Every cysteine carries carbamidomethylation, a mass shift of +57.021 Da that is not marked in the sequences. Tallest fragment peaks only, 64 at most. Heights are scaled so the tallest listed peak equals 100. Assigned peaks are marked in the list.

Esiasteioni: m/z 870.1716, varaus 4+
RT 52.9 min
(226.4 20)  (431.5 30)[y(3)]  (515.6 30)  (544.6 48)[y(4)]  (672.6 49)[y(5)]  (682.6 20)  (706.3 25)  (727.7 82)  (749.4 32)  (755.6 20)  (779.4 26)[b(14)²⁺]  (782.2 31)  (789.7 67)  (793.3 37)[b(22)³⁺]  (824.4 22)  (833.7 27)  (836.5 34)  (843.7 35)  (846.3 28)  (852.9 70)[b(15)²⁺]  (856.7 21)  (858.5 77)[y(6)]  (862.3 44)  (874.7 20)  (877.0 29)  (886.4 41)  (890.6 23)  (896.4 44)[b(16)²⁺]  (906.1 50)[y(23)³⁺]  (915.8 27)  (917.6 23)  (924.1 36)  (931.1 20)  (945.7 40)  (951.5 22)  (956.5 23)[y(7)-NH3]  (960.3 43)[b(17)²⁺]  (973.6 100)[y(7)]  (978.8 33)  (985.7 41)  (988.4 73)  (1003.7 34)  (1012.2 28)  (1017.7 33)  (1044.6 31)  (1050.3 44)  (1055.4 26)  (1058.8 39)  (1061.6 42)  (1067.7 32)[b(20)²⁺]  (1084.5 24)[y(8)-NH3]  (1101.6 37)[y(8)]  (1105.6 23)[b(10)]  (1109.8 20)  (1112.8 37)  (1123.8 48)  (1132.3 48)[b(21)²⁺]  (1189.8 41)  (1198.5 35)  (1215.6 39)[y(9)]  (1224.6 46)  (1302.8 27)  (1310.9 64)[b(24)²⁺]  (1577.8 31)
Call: HATRLPSNLDNLSHFSQGGTENQDWQLQQR
Estimated probability: 0.99
Modified residues: none
Formula: C147H225N49O50
Calculated monoisotopic mass: 3476.6570 Da
Error: +0.1 ppm
Matched intensity: 36%
Cleavages seen: 14 of 29
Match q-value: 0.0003
Protein: Optineurin (OPTN, A0A6J0U591)
Protein positions: 503-532
Measured neutral mass: 3476.657 Da
Order not shown by the fragments: H1-S7, N8-D10, N11-H14, G18-T20, Q28-R30

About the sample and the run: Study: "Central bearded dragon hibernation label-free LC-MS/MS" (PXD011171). Species sampled: Pogona vitticeps. Proteins were subjected to digestion with trypsin. Instrument = Orbitrap Fusion Lumos. The fragment scans are low resolution (about ±0.5 m/z).